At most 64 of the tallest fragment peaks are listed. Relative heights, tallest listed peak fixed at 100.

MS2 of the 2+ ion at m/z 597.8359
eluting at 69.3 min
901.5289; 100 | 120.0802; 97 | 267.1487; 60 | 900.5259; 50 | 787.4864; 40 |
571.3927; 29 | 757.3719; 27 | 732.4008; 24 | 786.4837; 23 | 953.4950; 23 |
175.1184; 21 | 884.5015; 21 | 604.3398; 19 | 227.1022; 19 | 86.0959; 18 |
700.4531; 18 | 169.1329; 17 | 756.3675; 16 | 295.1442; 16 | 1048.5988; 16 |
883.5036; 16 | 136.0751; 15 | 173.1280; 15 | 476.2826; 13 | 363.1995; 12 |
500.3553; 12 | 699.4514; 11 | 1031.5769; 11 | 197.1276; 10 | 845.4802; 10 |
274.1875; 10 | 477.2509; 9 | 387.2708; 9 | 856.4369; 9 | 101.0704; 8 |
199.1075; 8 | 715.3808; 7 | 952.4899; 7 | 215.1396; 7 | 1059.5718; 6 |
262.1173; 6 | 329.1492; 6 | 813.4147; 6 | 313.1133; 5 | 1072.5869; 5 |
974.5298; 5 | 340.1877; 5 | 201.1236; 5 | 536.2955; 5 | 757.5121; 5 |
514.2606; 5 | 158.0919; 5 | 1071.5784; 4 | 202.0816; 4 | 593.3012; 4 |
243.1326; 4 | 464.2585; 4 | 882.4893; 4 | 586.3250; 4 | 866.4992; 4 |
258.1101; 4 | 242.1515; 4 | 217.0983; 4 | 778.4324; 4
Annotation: y1 175.1184, y2 274.1875, y3 387.2708, y4 500.3553, y5 571.3927, y6 699.4514, y7 786.4837, y8 900.5259, b2 295.1442, y1-NH3 158.0919, y8-NH3 883.5036, a2 267.1487, imm L/I 86.0959, imm Q 101.0704, imm F 120.0802
ID: FFNSQALIVR
Probability: 0.99
PTMs: none; Matched intensity: 40%; Source protein: Rhoptry neck protein RON3 (RON3, S8EX30); Organism: Toxoplasma gondii; Neutral mass: 1193.657 Da; Order not fixed by the main ion series: none
Probably mixed in: YNDQSLPEIQQLSTR, 3+, precursor 597.97. Ions: y3 363.1995, y4 476.2826, y5 604.3398, y6 732.4008, y7 845.4802, y8 974.5298, y9 1071.5784

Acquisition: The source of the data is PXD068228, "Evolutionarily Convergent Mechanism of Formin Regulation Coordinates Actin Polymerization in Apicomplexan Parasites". The sample was obtained from Toxoplasma gondii ME49. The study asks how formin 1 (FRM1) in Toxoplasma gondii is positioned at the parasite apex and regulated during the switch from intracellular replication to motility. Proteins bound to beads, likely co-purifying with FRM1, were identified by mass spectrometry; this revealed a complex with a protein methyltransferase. Sample details: strain: ME49; extract: in-gel tryptic digest. Proteins were cut into peptides with trypsin. Measured on Orbitrap Eclipse.